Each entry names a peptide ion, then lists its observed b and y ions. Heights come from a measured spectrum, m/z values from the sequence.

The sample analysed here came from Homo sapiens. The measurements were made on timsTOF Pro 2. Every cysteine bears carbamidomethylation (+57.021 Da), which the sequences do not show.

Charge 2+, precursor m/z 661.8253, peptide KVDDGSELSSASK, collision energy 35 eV
[228.171, 20] b2
[234.145, 36] y2
[305.182, 17] y3
[343.198, 28] b3
[392.214, 17] y4
[458.225, 85] b4
[479.246, 52] y5
[515.246, 16] b5
[592.330, 21] y6
[602.278, 21] b6
[721.373, 31] y7
[731.321, 37] b7
[808.405, 18] y8
[844.405, 23] b8
[865.426, 100] y9
[931.437, 15] b9
[980.453, 44] y10
[1018.469, 36] b10
[1089.506, 16] b11
[1095.480, 80] y11
[1176.538, 67] b12
[1194.548, 68] y12

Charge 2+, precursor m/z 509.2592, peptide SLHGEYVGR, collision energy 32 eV
[331.209, 19] y3
[338.182, 30] b3
[395.204, 23] b4
[494.272, 21] y4
[524.246, 21] b5
[623.315, 20] y5
[680.336, 100] y6
[817.395, 23] y7

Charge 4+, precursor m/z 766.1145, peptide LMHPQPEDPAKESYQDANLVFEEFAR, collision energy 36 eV
[382.191, 30] b3
[399.693, 28] y6++
[449.227, 15] y7++
[474.716, 27] b8++
[522.267, 13] y4
[523.242, 10] b9++
[607.302, 30] b5
[651.310, 47] y5
[730.846, 41] b13++
[798.378, 100] y6
[801.383, 19] y13++
[833.397, 13] b7
[876.406, 22] b15++
[897.446, 23] y7
[909.421, 14] y15++
[933.920, 19] b16++
[948.424, 26] b8
[969.439, 33] b17++
[1010.531, 22] y8
[1026.460, 36] b18++
[1083.002, 20] b19++
[1116.514, 21] b10
[1124.573, 7] y9
[1132.536, 18] b20++
[1195.611, 18] y10
[1270.592, 8] b22++
[1623.747, 8] b14

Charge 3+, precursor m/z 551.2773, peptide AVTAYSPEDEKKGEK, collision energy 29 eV
[272.160, 80] b3
[333.177, 44] y3
[530.269, 65] y9++
[573.786, 100] y10++
[655.317, 100] y11++
[690.836, 72] y12++
[718.409, 97] y6
[741.360, 98] y13++
[833.436, 99] y7
[1059.532, 61] y9
[1146.564, 50] y10

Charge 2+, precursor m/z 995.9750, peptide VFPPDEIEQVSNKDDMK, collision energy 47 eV
[278.153, 97] y2
[508.207, 100] y4
[556.277, 57] b5
[636.302, 46] y5
[685.319, 53] b6
[798.403, 49] b7
[927.446, 49] b8
[1055.504, 68] b9
[1193.547, 28] y10
[1435.673, 45] y12

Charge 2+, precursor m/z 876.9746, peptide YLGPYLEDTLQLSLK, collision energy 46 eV
[277.155, 62] b2
[347.229, 52] y3
[431.229, 35] b4
[460.313, 65] y4
[588.372, 49] y5
[594.292, 50] b5
[701.456, 41] y6
[707.376, 29] b6
[802.503, 77] y7
[917.530, 28] y8
[951.446, 26] b8
[1046.573, 100] y9
[1159.657, 33] y10
[1165.578, 40] b10
[1322.720, 21] y11
[1406.720, 16] b12
[1419.773, 27] y12
[1476.794, 26] y13

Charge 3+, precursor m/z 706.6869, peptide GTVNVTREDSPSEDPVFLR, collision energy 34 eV
[373.713, 31] y6++
[429.227, 4] b8++
[435.271, 17] y3
[471.256, 40] b5
[486.741, 38] b9++
[530.277, 16] y9++
[534.340, 31] y4
[572.304, 53] b6
[573.793, 17] y10++
[631.393, 100] y5
[744.334, 38] b14++
[746.420, 23] y6
[824.402, 6] y14++
[857.448, 24] b8
[873.936, 55] y15++
[875.462, 36] y7
[930.958, 35] y16++
[962.494, 13] y8
[972.471, 19] b18++
[972.474, 37] b9
[980.492, 34] y17++
[1059.506, 10] b10
[1059.547, 35] y9
[1372.634, 38] b13
[1487.661, 21] b14

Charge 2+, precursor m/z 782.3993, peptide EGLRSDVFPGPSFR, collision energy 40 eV
[300.155, 59] b3
[409.219, 100] y3
[506.272, 43] y4
[543.289, 49] b5
[563.294, 58] y5
[660.346, 38] y6
[807.415, 59] y7
[906.483, 34] y8
[1001.505, 40] b9
[1021.510, 23] y9
[1108.542, 42] y10
[1389.680, 25] b13

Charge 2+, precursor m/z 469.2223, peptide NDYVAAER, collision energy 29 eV
[230.077, 29] b2
[304.162, 25] y2
[375.199, 41] y3
[393.140, 19] b3
[446.236, 61] y4
[492.209, 5] b4
[545.304, 100] y5
[708.367, 37] y6
[823.394, 17] y7

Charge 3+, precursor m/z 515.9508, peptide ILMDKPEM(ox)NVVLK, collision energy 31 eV
[458.334, 22] y4
[544.759, 32] b9++
[594.818, 27] y10++
[601.338, 21] b5
[660.339, 57] y11++
[716.881, 100] y12++
[719.412, 41] y6
[848.455, 3] y7
[945.507, 23] y8
[1073.602, 27] y9
[1088.511, 15] b9
[1188.629, 4] y10

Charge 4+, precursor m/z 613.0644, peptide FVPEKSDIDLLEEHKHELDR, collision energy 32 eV
[335.169, 48] y5++
[532.268, 55] y8++
[532.273, 47] y4
[596.789, 100] y9++
[653.331, 50] y10++
[669.331, 51] y5
[709.873, 59] y11++
[767.386, 44] y12++
[797.426, 29] y6
[924.958, 28] y15++
[934.485, 37] y7
[989.005, 36] y16++
[1053.527, 54] y17++
[1063.528, 27] y8
[1192.571, 38] y9
[1305.655, 22] y10

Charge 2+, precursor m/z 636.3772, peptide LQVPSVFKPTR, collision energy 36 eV
[242.150, 12] b2
[341.218, 6] b3
[373.219, 17] y3
[624.372, 26] b6
[648.383, 25] y5
[747.451, 9] y6
[771.440, 29] b7
[834.483, 28] y7
[931.536, 100] y8
[1030.604, 18] y9
[1158.663, 10] y10

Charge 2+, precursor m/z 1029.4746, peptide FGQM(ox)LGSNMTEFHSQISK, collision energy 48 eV
[475.287, 50] y4
[562.320, 60] y5
[593.275, 51] b5
[699.378, 52] y6
[737.329, 83] b7
[846.447, 59] y7
[851.372, 66] b8
[975.489, 100] y8
[1076.537, 27] y9
[1212.502, 88] b11
[1321.620, 59] y11
[1496.630, 72] b13
[1578.758, 76] y14